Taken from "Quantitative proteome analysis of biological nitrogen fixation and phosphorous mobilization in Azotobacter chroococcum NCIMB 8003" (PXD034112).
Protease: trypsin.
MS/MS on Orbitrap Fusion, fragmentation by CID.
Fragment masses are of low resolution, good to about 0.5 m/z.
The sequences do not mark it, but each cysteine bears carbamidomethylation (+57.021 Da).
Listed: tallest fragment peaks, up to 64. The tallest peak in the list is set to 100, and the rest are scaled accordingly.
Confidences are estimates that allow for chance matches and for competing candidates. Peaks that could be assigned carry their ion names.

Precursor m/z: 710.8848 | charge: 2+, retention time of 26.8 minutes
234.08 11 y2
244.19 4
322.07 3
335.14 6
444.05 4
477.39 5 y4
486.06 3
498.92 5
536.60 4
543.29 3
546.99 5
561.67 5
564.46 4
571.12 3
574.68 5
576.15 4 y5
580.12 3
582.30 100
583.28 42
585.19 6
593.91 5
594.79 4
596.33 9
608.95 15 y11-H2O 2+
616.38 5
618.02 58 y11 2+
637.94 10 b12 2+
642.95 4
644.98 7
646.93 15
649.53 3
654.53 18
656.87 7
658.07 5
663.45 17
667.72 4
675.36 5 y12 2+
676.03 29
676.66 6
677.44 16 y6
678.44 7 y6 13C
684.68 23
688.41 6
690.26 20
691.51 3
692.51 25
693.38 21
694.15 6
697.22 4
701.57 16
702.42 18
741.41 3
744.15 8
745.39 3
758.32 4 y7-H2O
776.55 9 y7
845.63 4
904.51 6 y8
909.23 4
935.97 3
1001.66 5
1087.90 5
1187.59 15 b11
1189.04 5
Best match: ADSGWKVTVKDSK
Confidence: 99%
Modifications: none
Calculated mass: 1419.7358 Da
Cleavages seen: 9 of 12
Measured neutral mass: 1419.755 Da
Order not fixed by the main ion series: S3-W5, K10-D11